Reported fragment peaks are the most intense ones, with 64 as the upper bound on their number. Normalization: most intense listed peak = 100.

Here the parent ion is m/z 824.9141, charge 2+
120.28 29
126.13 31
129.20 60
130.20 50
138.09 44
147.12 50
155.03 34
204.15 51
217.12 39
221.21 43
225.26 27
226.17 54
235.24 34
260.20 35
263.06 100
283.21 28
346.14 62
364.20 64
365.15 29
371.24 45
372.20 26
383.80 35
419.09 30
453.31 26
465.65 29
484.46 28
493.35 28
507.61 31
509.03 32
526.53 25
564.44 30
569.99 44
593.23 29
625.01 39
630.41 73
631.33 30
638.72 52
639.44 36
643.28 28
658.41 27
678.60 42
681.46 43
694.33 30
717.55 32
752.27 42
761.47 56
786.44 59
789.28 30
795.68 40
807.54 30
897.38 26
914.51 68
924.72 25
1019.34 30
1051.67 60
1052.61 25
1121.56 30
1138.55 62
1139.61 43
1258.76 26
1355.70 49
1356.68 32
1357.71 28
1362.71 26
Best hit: FDTFSHQRPC[+57.0215]LLK
ID confidence: secure
Other possibilities: none found
PTMs: carbamidomethylation on C10 | Calculated mass: 1647.8191 Da | Precursor mass error: -3.3 ppm | Protein: Aldehyde dehydrogenase family 3 member A2 (ALDH3A2, P51648) | Position in protein: 416-428 | Specificity: one end was not made by the enzyme | Order taken from the database: F1-D2, P9-L11
Peak labels: 147.12 = y1 +K, 260.20 = y2 +L, 630.41 = y5 +PC[+57.0215]L, 786.44 = y6 +R, 914.51 = y7 +Q, 1051.67 = y8 +H, 526.53 = y8++, 1138.55 = y9 +S, 569.99 = y9++, 643.28 = y10++ +F, 694.33 = y11++ +T, 263.06 = b2 +FD, 364.20 = b3 +T, 1019.34 = b8, 1121.56 = y9-NH3, 346.14 = b3-H2O, 493.35 = b4-H2O, 235.24 = a2, 631.33 = y5 13C, 1052.61 = y8 13C, 1139.61 = y9 13C

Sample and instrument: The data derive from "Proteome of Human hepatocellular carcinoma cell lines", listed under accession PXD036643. The sample material stems from Homo sapiens. Experimental condition: run type: fraction series; strain: HCCLM3; material: cultured cells; health: hepatocellular carcinoma; medium: DMEM with 10% fetal bovine serum; extract: whole-cell lysate tryptic peptides, high-pH reversed-phase fractionated; fraction: 6. Digestion was done with trypsin. The mass spectrometer used was Q Exactive HF, with HCD as the fragmentation method. MS2 resolution: low (0.5 m/z tolerance).